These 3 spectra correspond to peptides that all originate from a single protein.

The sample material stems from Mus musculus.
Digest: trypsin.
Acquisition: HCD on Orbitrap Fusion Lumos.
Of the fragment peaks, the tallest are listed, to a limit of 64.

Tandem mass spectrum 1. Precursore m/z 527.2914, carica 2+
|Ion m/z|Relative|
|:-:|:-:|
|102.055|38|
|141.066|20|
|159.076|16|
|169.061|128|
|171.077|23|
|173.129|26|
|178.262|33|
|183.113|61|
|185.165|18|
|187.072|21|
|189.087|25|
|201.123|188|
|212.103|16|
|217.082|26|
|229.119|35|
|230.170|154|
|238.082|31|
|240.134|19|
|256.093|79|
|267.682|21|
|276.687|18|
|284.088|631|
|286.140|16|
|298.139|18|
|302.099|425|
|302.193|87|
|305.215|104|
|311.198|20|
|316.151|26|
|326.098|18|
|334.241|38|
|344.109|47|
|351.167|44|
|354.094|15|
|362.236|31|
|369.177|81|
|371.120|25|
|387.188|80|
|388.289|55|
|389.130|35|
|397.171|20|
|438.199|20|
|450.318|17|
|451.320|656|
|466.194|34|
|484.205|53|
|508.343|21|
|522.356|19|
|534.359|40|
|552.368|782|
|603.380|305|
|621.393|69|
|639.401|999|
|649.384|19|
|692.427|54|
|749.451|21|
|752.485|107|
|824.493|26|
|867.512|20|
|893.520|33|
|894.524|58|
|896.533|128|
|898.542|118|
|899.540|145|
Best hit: EGDLSTK(+304.21)
P(correct): 0.99
Other possibilities: -
Peak identities: 102.055 a1, 159.076 a2, 169.061 b2-18, 171.077 int. ST-18, 173.129 int. LS-28, 183.113 int. LS-18, 187.072 b2, 189.087 int. ST, 201.123 int. LS, 229.119 int. DL, 284.088 b3-18, 286.140 int. GDL, 298.139 int. DLS-18, 302.099 b3, 305.215 intact tag, 316.151 int. DLS, 397.171 b4-18, 451.320 y1, 484.205 b5-18, 534.359 y2-18, 552.368 y2, 621.393 y3-18, 639.401 y3, 752.485 y4, 867.512 y5

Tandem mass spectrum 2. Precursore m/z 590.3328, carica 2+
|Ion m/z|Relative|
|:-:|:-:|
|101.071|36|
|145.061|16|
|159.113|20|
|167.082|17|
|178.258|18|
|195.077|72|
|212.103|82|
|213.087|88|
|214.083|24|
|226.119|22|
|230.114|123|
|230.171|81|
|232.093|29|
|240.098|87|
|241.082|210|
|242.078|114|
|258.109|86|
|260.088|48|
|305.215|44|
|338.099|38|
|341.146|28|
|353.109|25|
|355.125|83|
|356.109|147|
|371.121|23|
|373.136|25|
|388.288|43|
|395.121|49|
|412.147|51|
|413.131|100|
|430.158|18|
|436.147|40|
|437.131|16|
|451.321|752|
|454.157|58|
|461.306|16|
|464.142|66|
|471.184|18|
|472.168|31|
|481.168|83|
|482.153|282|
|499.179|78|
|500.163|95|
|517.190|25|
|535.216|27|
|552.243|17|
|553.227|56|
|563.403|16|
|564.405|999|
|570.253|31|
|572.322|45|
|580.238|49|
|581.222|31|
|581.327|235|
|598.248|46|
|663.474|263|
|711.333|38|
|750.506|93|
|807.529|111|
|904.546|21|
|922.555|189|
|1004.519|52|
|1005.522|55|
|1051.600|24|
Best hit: QEDGSVLK(+304.21)
P(correct): 0.99
Other possibilities: -
Peak identities: 101.071 a1, 145.061 int. GS, 230.114 a2, 240.098 b2-18, 241.082 b2-17, 242.078 int. DGS-18, 258.109 b2, 260.088 int. DGS, 305.215 intact tag, 355.125 b3-18, 356.109 b3-17, 373.136 b3, 412.147 b4-18, 413.131 b4-17, 430.158 b4, 451.321 y1, 499.179 b5-18, 500.163 b5-17, 517.190 b5, 564.405 y2, 581.327 parent-18^2, 598.248 b6-18, 663.474 y3, 711.333 b7-18, 750.506 y4, 807.529 y5, 904.546 y6-18, 922.555 y6, 1051.600 y7

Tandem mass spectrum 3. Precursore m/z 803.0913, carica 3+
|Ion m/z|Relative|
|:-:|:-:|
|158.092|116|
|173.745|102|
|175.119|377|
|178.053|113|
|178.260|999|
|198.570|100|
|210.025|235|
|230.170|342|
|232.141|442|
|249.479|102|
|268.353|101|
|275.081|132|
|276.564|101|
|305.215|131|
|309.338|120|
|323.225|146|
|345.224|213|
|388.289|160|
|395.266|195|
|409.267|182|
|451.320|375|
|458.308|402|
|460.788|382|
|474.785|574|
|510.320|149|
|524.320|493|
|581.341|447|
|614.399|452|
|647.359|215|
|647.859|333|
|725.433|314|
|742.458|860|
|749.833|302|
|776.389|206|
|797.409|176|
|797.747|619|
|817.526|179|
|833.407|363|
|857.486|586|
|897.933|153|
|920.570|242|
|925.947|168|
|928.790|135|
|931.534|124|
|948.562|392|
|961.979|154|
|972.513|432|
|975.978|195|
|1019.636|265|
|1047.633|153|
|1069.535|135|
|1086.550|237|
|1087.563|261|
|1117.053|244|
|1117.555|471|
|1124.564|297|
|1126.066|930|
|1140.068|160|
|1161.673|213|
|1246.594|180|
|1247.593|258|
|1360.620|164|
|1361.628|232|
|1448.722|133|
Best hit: (+304.21)-RVVSAMVNC(+57.02)NDDQGVLLGR
P(correct): 0.99
Other possibilities: -
Peak identities: 158.092 y1-17, 175.119 y1, 232.141 y2, 275.081 int. NC(+57.02), 305.215 intact tag, 345.224 y3, 409.267 b5^2, 458.308 y4, 474.785 b6^2, 524.320 b7^2, 581.341 b8^2, 614.399 y6, 725.433 y7-17, 742.458 y7, 797.409 parent-17^3, 817.526 b5, 833.407 b12^2, 857.486 y8, 920.570 a6, 925.947 b14^2, 931.534 b6-17, 948.562 b6, 972.513 y9, 1019.636 a7, 1047.633 b7, 1069.535 y10-17, 1086.550 y10, 1161.673 b8, 1246.594 y11, 1247.593 y11 M+1, 1360.620 y12, 1361.628 y12 M+1

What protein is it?
Protein-glutamine gamma-glutamyltransferase 2 (Tgm2, P21981).

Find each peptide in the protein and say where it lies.
RVVSAMVNCNDDQGVLLGR (222-240), EGDLSTK (381-387), QEDGSVLK (407-414).

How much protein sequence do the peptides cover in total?
34 of the 686 residues, or 5%.